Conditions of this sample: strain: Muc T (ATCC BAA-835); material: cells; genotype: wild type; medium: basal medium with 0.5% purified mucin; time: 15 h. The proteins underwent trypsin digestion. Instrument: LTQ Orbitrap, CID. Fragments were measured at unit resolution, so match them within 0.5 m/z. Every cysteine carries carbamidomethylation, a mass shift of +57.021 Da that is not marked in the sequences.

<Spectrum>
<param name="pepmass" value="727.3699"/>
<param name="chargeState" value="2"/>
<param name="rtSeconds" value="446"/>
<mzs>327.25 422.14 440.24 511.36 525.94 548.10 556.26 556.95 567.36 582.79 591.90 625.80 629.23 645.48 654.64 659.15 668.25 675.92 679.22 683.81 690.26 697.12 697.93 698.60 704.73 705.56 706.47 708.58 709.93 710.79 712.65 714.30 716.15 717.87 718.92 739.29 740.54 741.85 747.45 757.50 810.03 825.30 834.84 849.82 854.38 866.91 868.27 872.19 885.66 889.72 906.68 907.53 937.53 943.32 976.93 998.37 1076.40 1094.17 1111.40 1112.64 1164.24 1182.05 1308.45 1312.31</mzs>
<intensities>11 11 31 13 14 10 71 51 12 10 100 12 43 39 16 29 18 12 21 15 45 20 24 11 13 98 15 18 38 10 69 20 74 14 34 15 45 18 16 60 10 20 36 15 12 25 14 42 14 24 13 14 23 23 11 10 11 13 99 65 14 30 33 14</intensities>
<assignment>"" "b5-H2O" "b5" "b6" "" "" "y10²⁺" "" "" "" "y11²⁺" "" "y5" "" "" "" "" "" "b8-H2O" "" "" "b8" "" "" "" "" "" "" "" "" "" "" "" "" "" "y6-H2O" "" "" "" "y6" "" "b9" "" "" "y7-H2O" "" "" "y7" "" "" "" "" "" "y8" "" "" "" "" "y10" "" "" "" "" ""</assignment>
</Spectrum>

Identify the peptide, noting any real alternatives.
AAEAPAADQPKQEK
Probability: 0.99

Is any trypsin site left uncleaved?
Uncut after K11; total 1.